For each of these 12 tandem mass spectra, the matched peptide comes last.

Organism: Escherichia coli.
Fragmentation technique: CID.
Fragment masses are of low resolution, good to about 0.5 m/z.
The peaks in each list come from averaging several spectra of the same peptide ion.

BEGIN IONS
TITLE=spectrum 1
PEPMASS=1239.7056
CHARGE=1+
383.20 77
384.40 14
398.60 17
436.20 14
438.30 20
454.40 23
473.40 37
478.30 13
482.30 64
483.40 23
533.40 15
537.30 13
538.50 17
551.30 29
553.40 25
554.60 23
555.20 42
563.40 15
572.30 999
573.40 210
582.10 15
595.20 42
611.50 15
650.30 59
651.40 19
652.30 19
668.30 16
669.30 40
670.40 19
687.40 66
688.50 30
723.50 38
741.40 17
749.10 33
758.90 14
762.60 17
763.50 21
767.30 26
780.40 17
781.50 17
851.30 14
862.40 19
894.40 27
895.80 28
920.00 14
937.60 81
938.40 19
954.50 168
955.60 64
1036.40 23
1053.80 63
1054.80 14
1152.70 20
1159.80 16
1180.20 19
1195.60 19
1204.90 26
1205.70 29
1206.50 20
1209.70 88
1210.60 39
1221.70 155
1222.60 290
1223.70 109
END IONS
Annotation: y5 (572.30) | y6 (687.40) | y9 (954.50) | y11 (1152.70) | y9-17 (937.60) | prec-18 (1221.70) | prec-17 (1222.60) | y5 isotope (573.40) | y6 isotope (688.50) | y9-17 isotope (938.40) | y9 isotope (955.60)
Peptide candidates:
  SVVPVADVLQGR (very high)
Share of listed intensity explained: 58%

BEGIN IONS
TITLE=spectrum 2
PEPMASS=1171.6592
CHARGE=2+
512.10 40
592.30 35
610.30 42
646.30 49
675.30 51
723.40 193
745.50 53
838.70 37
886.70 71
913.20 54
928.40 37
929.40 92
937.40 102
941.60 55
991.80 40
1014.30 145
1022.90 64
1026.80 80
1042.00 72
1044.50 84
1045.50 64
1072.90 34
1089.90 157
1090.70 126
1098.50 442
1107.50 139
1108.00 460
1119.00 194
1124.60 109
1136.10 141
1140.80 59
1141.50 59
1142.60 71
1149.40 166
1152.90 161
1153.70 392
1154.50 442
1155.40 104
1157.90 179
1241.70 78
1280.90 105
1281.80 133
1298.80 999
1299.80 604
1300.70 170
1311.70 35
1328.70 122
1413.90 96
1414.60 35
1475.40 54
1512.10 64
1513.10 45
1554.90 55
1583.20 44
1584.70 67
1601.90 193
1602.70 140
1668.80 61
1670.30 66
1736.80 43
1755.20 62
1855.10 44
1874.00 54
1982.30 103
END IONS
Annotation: y6 (675.30) | y9 (1014.30) | y11 (1298.80) | y12 (1413.90) | y14 (1601.90) | y16^2 (886.70) | y17^2 (937.40) | b10 (929.40) | b11 (1044.50) | b13 (1328.70) | b15 (1554.90) | b18^2 (941.60) | b21^2 (1098.50) | y10-17 (1153.70) | y11-18 (1280.90) | y11-17 (1281.80) | y14-17 (1584.70) | y17-18 (1855.10) | b7-18 (610.30) | b8-18 (723.40) | b12-18 (1154.50) | b13-17 (1311.70) | b11 isotope (1045.50) | b12-18 isotope (1155.40) | y11 isotope (1299.80)
Peptide candidates:
  VTVVATGIGMDKRPEITLVTNK (very high)
Share of listed intensity explained: 57%

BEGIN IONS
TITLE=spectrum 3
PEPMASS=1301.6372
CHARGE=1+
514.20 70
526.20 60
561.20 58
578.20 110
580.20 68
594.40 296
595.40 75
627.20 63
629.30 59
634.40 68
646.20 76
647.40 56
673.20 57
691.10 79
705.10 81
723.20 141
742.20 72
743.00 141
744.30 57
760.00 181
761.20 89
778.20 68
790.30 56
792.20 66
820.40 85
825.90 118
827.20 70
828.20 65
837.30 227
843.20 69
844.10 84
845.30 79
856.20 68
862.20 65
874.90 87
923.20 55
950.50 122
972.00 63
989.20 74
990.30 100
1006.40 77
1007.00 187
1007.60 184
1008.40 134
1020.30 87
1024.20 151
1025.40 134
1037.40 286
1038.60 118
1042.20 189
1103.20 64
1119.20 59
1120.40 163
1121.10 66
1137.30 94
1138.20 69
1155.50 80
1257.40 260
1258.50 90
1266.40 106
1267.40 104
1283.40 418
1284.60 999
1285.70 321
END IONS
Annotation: y5 (594.40) | y6 (723.20) | y7 (837.30) | y8 (950.50) | y9 (1037.40) | b9 (1042.20) | b10 (1155.50) | b5-18 (561.20) | b9-18 (1024.20) | b10-18 (1137.30) | prec-18 (1283.40) | prec-17 (1284.60) | y5 isotope (595.40) | y9 isotope (1038.60) | b10-18 isotope (1138.20)
Peptide candidates:
  TYSINEGNYIK (very high)
Share of listed intensity explained: 41%

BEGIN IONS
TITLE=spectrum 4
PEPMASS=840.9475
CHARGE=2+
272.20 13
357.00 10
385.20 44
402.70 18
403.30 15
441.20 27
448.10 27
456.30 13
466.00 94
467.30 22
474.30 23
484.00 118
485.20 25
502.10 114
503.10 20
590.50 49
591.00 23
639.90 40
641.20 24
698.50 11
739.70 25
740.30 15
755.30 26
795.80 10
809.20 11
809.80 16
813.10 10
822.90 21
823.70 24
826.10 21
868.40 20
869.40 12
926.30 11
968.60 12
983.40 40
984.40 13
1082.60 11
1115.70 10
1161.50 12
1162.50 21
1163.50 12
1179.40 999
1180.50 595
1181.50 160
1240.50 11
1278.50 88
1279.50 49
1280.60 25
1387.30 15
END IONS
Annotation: y3 (441.20) | y5 (641.20) | y6 (755.30) | y8 (983.40) | y10 (1179.40) | y10^2 (590.50) | y11 (1278.50) | y11^2 (639.90) | y13^2 (739.70) | b5 (502.10) | y10-17 (1162.50) | b4-18 (385.20) | b5-18 (484.00) | a5 (474.30) | b5 isotope (503.10) | y8 isotope (984.40) | y10-17 isotope (1163.50) | y10 isotope (1180.50) | y11 isotope (1279.50)
Peptide candidates:
  TTSIVPVDLNSLM(ox)FK (very high)
Share of listed intensity explained: 77%

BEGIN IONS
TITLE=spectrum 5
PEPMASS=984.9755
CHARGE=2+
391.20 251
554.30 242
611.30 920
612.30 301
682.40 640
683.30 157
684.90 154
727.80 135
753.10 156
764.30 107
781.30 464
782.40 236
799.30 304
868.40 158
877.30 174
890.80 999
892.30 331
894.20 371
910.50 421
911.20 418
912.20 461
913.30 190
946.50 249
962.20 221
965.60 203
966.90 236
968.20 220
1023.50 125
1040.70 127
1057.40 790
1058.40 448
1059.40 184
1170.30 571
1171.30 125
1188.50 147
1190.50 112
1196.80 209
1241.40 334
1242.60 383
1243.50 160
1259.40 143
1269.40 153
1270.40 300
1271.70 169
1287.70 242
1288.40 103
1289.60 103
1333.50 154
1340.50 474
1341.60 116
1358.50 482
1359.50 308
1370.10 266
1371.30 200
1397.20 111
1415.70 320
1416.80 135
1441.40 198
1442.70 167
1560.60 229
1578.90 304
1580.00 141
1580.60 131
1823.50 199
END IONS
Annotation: y3 (391.20) | y4 (554.30) | y5 (611.30) | y6 (682.40) | y7 (781.30) | y8 (910.50) | y9 (1057.40) | y10 (1170.30) | y11 (1241.40) | y13 (1441.40) | y16^2 (890.80) | b8 (799.30) | b9 (912.20) | b11 (1188.50) | b12 (1287.70) | b13 (1358.50) | b14 (1415.70) | b15 (1578.90) | y7-17 (764.30) | b15-18 (1560.60) | y5 isotope (612.30) | y6 isotope (683.30) | y7 isotope (782.40) | b9 isotope (913.30) | y9 isotope (1058.40) | y10 isotope (1171.30) | b13 isotope (1359.50) | b14 isotope (1416.80) | b15 isotope (1580.00)
Peptide candidates:
  TSPEIAEAIFEVAGYDEK (very high)
Share of listed intensity explained: 60%

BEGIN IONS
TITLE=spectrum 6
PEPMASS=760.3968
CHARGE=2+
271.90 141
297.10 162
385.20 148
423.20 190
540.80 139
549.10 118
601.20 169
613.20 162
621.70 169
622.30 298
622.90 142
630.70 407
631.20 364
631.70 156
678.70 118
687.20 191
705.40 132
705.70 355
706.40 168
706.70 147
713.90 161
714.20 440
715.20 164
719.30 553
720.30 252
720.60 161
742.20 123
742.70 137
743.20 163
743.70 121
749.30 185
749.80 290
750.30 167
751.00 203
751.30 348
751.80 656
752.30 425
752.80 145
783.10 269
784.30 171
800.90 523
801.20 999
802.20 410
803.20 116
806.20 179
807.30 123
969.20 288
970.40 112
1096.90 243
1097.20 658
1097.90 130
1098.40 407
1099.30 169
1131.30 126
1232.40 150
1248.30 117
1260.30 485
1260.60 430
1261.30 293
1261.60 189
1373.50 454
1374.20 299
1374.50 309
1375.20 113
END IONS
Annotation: y3 (423.20) | y5 (622.30) | y6 (719.30) | y7 (806.20) | y11 (1248.30) | b2 (271.90) | b5 (601.20) | b6 (714.20) | b7 (801.20) | b9 (969.20) | b10 (1097.20) | b11 (1260.30) | b11^2 (630.70) | b12 (1373.50) | b7-18 (783.10) | prec-18^2 (751.30) | prec-17^2 (752.30) | b6 isotope (715.20) | y6 isotope (720.30) | b7 isotope (802.20)
Peptide candidates:
  RDQSNLSPAQYLK (very high)
Share of listed intensity explained: 44%

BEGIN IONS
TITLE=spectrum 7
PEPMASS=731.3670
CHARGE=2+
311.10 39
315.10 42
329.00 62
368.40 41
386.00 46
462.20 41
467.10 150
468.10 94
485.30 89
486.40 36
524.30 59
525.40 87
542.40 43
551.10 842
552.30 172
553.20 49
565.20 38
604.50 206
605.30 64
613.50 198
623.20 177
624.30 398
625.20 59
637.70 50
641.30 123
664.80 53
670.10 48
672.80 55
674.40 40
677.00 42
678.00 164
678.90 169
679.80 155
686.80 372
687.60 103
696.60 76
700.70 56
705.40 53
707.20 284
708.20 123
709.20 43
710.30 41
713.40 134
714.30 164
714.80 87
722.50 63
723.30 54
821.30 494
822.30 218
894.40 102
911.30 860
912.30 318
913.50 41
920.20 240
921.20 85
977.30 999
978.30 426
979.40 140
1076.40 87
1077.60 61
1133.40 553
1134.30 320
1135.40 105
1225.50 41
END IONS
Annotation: y5 (551.10) | y6 (707.20) | y7 (821.30) | y8 (920.20) | y9 (977.30) | y10 (1076.40) | y11 (1133.40) | y13^2 (674.40) | b3 (329.00) | b4 (386.00) | b5 (485.30) | b7 (641.30) | b9 (911.30) | b12 (1225.50) | b13^2 (686.80) | b3-18 (311.10) | b5-18 (467.10) | b7-18 (623.20) | b9-17 (894.40) | y12^2 or b7-17 (624.30) | b5 isotope (486.40) | y6 isotope (708.20) | y7 isotope (822.30) | b9 isotope (912.30) | y8 isotope (921.20) | y9 isotope (978.30) | y10 isotope (1077.60) | y11 isotope (1134.30)
Peptide candidates:
  NTIGVGVNRPGC(cam)FA (very high)
Share of listed intensity explained: 71%

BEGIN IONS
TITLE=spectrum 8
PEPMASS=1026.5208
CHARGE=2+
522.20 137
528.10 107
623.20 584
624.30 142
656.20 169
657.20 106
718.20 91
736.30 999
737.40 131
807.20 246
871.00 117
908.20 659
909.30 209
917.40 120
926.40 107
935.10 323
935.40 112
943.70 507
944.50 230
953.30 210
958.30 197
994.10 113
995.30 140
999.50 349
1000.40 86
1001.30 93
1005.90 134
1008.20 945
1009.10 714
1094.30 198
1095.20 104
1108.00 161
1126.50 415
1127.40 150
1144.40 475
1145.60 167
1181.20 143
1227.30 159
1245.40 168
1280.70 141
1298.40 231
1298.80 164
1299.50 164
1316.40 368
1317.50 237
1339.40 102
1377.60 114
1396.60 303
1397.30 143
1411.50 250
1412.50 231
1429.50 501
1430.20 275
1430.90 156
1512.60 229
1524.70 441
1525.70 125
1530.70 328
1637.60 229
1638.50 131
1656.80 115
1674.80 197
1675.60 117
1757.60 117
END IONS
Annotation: y5 (522.20) | y6 (623.20) | y7 (736.30) | y8 (807.20) | y9 (908.20) | y11 (1094.30) | y12 (1181.20) | y14 (1339.40) | y15 (1396.60) | y16 (1524.70) | y17 (1637.60) | b5 (528.10) | b6 (656.20) | b10 (958.30) | b12 (1144.40) | b13 (1245.40) | b14 (1316.40) | b15 (1429.50) | b16 (1530.70) | b18 (1674.80) | y7-18 (718.20) | b12-18 (1126.50) | b15-18 (1411.50) | b16-18 (1512.60) | b18-18 (1656.80) | y6 isotope (624.30) | y7 isotope (737.40) | y9 isotope (909.30) | y11 isotope (1095.20) | b12-18 isotope (1127.40) | b12 isotope (1145.60) | b14 isotope (1317.50) | b15-18 isotope (1412.50) | y16 isotope (1525.70) | y17 isotope (1638.50)
Peptide candidates:
  VTTIIQGGTSSVTALTGSTEE (very high)
Share of listed intensity explained: 59%

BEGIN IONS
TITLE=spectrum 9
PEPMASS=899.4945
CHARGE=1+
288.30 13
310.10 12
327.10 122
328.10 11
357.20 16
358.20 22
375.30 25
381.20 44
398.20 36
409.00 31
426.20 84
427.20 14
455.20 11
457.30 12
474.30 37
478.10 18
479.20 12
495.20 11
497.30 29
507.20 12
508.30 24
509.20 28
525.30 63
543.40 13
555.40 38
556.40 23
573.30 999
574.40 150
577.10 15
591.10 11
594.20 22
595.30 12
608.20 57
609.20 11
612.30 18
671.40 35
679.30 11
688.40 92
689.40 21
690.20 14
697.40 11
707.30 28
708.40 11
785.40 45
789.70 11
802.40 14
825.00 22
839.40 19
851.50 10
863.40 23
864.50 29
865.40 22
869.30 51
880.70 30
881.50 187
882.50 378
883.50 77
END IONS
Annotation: y4 (474.30) | y5 (573.30) | y6 (688.40) | b3 (327.10) | b4 (426.20) | prec-18 (881.50) | prec-17 (882.50) | b4 isotope (427.20) | y5 isotope (574.40) | y6 isotope (689.40)
Peptide candidates:
  PNDVVSIR (very high)
Share of listed intensity explained: 65%

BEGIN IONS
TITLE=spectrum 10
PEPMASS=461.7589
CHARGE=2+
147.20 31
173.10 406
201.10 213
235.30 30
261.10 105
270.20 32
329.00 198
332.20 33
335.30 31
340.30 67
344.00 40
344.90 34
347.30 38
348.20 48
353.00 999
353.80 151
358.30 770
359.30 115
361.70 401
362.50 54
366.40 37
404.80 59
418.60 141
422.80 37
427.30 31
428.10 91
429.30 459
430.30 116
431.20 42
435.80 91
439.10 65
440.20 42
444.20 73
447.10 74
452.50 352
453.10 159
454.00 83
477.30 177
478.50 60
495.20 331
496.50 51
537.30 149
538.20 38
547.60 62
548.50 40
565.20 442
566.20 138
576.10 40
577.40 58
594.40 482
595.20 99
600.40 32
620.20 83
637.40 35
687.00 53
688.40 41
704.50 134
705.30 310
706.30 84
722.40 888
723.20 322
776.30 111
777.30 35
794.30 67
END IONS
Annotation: y1 (147.20) | y2 (261.10) | y3 (358.30) | y4 (495.20) | y5 (594.40) | y6 (722.40) | y6^2 (361.70) | b2 (201.10) | b3 (329.00) | b4 (428.10) | b5 (565.20) | b7 (776.30) | a2 (173.10) | a5 (537.30) | prec-18^2 (452.50) | y3 isotope (359.30) | b5 isotope (566.20) | b7 isotope (777.30)
Peptide candidates:
  SIQVHPNK (very high)
Share of listed intensity explained: 52%

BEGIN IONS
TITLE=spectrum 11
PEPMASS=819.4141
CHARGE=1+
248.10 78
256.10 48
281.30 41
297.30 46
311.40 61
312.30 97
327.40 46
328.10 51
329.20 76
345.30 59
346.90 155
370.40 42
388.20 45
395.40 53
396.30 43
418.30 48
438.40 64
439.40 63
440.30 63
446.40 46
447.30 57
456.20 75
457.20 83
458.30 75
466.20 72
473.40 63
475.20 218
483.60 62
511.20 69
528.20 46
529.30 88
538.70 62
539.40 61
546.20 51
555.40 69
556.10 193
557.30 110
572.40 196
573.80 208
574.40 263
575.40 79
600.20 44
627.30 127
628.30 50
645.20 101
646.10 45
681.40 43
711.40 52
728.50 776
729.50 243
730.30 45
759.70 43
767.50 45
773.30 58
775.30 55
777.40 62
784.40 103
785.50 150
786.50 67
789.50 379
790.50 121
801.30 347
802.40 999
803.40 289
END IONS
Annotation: y5 (572.40) | b4 (475.20) | b5 (574.40) | b6 (645.20) | b4-18 (457.20) | b5-18 (556.10) | b6-18 (627.30) | prec-18 (801.30) | prec-17 (802.40) | b5 isotope (575.40) | b6-18 isotope (628.30) | b6 isotope (646.10)
Peptide candidates:
  SC(cam)VQVAR (very high)
Share of listed intensity explained: 35%

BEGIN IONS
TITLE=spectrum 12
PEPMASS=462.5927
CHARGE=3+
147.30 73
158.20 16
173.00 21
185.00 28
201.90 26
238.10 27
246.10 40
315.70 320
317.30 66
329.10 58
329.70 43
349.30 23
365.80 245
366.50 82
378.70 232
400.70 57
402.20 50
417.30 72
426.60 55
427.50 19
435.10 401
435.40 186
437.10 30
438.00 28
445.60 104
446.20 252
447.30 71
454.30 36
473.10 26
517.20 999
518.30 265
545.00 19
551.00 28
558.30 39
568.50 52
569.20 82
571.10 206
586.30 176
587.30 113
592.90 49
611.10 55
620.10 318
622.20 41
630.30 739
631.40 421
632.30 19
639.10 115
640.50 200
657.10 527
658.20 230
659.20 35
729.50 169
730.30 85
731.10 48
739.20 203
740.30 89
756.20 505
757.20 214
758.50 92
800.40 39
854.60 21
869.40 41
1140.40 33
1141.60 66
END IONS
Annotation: y2 (246.10) | y3 (317.30) | y4 (446.20) | y5 (517.20) | y6 (630.30) | y6^2 (315.70) | y7 (729.50) | y8 (800.40) | y8^2 (400.70) | y12^2 (592.90) | b2 (201.90) | b4 (402.20) | b5 (473.10) | b6 (586.30) | b7 (657.10) | b7^2 (329.10) | b8 (756.20) | b8^2 (378.70) | b9 (869.40) | b9^2 (435.10) | b12 (1140.40) | b12^2 (571.10) | b13^2 (620.10) | b2-17 (185.00) | b6-17 (569.20) | y4 isotope (447.30) | y5 isotope (518.30) | b7 isotope (658.20) | b8 isotope (757.20)
Peptide candidates:
  SNAEALAVIAEAVK (very high)
Share of listed intensity explained: 69%